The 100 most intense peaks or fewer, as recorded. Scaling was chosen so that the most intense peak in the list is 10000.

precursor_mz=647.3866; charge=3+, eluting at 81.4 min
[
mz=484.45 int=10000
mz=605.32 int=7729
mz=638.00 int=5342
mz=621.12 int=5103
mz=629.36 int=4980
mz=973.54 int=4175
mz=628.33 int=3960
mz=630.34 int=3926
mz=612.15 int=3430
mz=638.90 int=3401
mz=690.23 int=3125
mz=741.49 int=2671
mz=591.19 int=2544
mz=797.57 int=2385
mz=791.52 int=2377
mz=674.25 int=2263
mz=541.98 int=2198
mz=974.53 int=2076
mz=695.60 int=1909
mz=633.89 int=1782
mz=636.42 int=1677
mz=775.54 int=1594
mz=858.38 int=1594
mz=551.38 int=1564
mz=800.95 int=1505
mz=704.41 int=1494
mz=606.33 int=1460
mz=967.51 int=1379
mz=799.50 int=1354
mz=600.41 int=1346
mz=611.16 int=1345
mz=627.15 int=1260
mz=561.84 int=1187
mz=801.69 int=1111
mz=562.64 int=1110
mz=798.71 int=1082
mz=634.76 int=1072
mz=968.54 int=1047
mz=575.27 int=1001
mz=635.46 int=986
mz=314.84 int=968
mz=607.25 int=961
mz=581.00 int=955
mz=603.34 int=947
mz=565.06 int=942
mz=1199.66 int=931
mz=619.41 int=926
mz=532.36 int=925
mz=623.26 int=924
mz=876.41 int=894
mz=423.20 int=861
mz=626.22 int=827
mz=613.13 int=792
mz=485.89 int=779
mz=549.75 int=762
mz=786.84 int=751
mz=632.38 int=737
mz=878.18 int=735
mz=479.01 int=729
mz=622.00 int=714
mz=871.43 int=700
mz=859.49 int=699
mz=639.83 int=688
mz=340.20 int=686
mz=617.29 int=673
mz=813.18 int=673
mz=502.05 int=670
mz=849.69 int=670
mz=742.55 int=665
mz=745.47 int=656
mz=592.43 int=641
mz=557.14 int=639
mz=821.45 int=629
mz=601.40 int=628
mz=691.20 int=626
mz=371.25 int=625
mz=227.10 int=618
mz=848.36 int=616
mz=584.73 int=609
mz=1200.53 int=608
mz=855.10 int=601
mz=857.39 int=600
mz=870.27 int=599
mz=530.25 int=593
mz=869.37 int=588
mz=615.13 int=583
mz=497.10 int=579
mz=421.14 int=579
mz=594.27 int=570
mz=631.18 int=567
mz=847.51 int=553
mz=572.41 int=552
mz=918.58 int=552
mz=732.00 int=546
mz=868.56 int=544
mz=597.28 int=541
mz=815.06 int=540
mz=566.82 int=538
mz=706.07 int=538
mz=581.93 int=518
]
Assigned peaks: y6 = 628.33; y6(2+) = 314.84; y7 = 741.49; y7(2+) = 371.25; y9 = 967.51; y9(2+) = 484.45; y10(2+) = 541.98; y13(2+) = 695.60; y15(2+) = 800.95; y16(2+) = 857.39; b2 = 227.10; b3 = 340.20; b5 = 551.38; b7 = 745.47; b8 = 858.38; b9 = 973.54; b11 = 1199.66; b11(2+) = 600.41; b15(2+) = 797.57; y12-18(2+) = 638.00; y7 iso1 = 742.55; b8 iso1 = 859.49; y9 iso1 = 968.54; b9 iso1 = 974.53; b11 iso1 = 1200.53
Putative IDs:
1. ILLPNPPIDPELPAISIK: 99%
PTMs: none | Calculated monoisotopic mass: 1939.1394 Da | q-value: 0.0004 | Residues whose order the peaks leave open: P4-N5, P10-E11, P13-I15, S16-K18

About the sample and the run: Protein cleavage by trypsin. These are CID spectra. Fragment masses are of low resolution, good to about 0.5 m/z.